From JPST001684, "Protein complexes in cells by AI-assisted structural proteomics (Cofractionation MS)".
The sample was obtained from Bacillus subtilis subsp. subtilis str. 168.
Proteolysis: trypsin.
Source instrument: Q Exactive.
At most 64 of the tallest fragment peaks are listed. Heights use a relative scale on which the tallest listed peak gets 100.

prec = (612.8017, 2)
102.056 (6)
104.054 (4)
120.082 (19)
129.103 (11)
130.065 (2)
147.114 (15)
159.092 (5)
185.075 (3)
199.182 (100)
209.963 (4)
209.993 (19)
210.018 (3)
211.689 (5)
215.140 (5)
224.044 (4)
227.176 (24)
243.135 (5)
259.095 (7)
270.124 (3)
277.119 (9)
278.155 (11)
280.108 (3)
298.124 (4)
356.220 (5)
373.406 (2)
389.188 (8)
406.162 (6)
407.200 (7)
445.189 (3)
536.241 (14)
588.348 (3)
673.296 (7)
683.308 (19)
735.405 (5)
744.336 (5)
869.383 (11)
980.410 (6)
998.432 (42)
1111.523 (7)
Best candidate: LIEWFEEMK
Chance of being right: 99%
Modified residues: none
Monoisotopic mass: 1223.5896 Da
Explained intensity: 81%
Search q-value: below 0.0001
Protein: Probable phosphatase YqeG (yqeG, P54452)
Protein positions: 51-59
Organism: Bacillus subtilis
Neutral mass: 1223.589 Da
Residues the ladder does not order: none
Fragment assignments: 199.18 a2, 998.43 y7, 227.18 b2, 683.31 y5, 120.08 imm. F, 147.11 y1, 536.24 y4, 278.16 y2, 869.38 y6, 129.10 y1-H2O, 277.12 int. FE, 389.19 y3-H2O, 259.10 int. EE, 407.20 y3, 1111.52 y8, 102.06 imm. E, 406.16 int. FEE, 159.09 imm. W, 243.14 int. IE, 215.14 int. IE-CO, 356.22 b3, 104.05 imm. M